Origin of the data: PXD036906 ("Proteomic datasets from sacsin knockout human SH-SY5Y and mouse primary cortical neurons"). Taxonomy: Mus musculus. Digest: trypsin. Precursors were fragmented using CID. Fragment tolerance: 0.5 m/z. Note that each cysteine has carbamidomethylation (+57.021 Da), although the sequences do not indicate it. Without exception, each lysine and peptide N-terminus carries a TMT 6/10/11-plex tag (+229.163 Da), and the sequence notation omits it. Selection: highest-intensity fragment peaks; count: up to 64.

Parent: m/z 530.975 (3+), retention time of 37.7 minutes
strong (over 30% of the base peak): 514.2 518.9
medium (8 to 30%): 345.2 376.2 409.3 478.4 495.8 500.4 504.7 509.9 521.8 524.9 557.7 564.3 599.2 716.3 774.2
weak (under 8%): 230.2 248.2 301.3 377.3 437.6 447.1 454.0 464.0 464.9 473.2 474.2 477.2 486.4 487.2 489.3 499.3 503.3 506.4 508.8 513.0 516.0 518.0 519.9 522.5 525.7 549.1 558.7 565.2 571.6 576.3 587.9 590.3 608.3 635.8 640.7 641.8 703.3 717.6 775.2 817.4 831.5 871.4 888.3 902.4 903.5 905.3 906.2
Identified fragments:
y1+ +K	376.2
y2+ +T	477.2
y3+ +S	564.3
y6+ +PGV	817.4
y6++	409.3
b6+	774.2
b7+ +P	871.4
b9++ +GV	514.2
b10++ +S	557.7
b11++ +T	608.3
b11-H2O++	599.2
p-H2O+++	524.9
y1+ isotope	377.3
b6+ isotope	775.2
Best candidate: TIGSGEPGVSTK, probability 99%
Modifications: only the fixed ones
Calculated mass: 1589.9030 Da
Matched intensity: 37%
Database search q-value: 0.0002
Protein: RNA-binding protein 26 (Rbm26, Q6NZN0)
Protein positions: 498-509
Protein's organism: Mus musculus
Precursor neutral mass: 1589.903 Da
Stretches of unproven order: T1-E6, G8-V9